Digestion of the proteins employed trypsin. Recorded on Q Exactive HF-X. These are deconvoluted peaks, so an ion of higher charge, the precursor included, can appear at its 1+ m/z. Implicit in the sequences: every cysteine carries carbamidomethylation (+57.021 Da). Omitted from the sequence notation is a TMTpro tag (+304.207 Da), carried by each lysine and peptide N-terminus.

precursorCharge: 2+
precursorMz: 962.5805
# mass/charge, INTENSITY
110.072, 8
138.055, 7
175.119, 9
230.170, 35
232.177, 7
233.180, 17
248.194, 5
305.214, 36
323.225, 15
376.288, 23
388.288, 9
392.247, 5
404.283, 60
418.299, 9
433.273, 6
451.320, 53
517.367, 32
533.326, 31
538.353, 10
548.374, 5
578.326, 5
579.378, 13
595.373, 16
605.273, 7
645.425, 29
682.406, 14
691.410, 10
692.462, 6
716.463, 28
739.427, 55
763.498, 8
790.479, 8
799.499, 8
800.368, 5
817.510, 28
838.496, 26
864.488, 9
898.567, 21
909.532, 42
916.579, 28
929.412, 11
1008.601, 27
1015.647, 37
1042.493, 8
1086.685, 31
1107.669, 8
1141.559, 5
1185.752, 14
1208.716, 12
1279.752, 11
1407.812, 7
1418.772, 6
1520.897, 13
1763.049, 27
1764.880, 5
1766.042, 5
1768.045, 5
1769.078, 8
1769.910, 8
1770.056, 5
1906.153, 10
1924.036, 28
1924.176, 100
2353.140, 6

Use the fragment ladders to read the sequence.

For precursor m/z 962.5805 and charge 2+: neutral mass 1923.146 Da.

y fragments, read from the C-terminus, starting with one water and one proton (19.018):
y1 451.320: +432.302 = K(+304.21)
y2 538.353: +87.033 = S
y3 595.373: +57.020 = G
y4 682.406: +87.033 = S
y5 739.427: +57.021 = G
y6 838.496: +99.069 = V
y7 909.532: +71.036 = A
y8 1008.601: +99.069 = V
y9 1107.669: +99.068 = V
y10 1208.716: +101.047 = T
y11 1279.752: +71.036 = A
y12 1407.812: +128.060 = Q
y13 1520.897: +113.085 = L/I
Between the last y ion and the whole peptide (MH+): 403.26 = V with the terminal +304.21

The b ions, taken from the N-terminus, build up from a proton (1.007):
b1 404.283: +403.276 = V with the terminal +304.21
b2 517.367: +113.084 = L/I
b3 645.425: +128.058 = Q
b4 716.463: +71.038 = A
b5 817.510: +101.047 = T
b6 916.579: +99.069 = V
b7 1015.647: +99.068 = V
b8 1086.685: +71.038 = A
b9 1185.752: +99.067 = V

The matching peptide is VLQATVVAVGSGSK; 1923.165 Da is its calculated mass. Note that the steps do not separate L from I.

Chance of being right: 0.90
Annotated peaks:
451.320,y1
538.353,y2
595.373,y3
682.406,y4
739.427,y5
838.496,y6
909.532,y7
1008.601,y8
1107.669,y9
1208.716,y10
1279.752,y11
1407.812,y12
1520.897,y13
404.283,b1
517.367,b2
645.425,b3
716.463,b4
817.510,b5
916.579,b6
1015.647,b7
1086.685,b8
1185.752,b9
799.499,b5-H2O
898.567,b6-H2O
376.288,a1
1924.176,prec
305.214,whole tag